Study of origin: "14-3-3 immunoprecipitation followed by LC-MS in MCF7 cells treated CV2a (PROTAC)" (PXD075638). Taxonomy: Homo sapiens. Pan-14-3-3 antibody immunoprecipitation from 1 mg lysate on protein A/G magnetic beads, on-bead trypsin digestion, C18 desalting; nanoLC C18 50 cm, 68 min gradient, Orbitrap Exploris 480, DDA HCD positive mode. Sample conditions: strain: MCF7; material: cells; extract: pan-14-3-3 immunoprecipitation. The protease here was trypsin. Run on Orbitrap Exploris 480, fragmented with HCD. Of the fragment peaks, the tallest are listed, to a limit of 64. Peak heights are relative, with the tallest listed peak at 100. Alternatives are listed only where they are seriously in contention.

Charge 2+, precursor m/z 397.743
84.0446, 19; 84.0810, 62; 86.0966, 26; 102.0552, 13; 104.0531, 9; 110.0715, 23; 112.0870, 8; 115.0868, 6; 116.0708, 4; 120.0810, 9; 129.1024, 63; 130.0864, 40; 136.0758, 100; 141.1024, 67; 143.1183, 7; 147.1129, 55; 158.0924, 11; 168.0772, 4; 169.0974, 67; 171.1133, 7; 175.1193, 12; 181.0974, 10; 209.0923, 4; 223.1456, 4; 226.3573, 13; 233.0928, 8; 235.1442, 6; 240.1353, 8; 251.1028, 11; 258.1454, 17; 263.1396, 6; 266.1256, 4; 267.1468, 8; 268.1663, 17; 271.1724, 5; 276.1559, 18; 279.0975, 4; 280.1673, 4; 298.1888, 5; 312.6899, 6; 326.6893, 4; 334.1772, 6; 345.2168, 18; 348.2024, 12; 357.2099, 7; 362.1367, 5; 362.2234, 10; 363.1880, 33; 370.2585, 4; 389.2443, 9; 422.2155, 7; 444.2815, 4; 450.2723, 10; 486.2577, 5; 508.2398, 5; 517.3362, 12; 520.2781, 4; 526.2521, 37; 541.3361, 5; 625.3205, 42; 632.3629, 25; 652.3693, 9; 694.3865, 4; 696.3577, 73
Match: AVT(-18.01)PVPTK, probability 40%
Neutral mass: 793.471 Da
Fragment matches: 129.1024 y1-H2O; 84.0810 Imm-K-NH3; 147.1129 y1; 130.0864 y1-NH3; 345.2168 y3; 362.2234 y7 2+; 450.2723 b5; 143.1183 a2; 171.1133 b2; 312.6899 y6 2+; 541.3361 y5; 271.1724 y5 2+; 444.2815 y4